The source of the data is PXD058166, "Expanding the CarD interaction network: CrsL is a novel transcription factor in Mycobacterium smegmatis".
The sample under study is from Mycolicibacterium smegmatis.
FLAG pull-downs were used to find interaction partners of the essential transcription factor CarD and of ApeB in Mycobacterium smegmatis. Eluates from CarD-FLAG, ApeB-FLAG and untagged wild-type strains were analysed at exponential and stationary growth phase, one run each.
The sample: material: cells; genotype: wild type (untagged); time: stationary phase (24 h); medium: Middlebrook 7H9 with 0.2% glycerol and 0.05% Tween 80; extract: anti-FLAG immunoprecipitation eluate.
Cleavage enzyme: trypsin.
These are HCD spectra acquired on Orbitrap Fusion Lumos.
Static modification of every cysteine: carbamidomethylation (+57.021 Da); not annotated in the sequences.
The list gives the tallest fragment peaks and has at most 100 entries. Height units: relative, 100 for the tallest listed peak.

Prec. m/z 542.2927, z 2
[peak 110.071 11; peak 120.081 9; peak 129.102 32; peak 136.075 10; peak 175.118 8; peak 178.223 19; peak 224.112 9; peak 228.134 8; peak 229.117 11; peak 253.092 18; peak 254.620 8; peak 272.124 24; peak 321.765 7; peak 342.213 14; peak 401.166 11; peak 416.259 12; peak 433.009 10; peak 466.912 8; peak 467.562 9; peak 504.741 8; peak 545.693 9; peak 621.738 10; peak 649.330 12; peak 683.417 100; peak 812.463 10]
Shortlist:
1. GDVEPAVAVAR 0.90
Modified residues: none
Error: -1.1 ppm
Matched intensity: 49%
Cleavages seen: 4 of 10
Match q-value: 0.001
Precursor neutral mass: 1082.571 Da
Stretches of unproven order: G1-V3, P5-V7, A8-A10
Marked peaks: 175.118 = y1, 416.259 = y4, 683.417 = y7, 342.213 = y7++, 812.463 = y8, 272.124 = b3, 401.166 = b4, 229.117 = internal-VE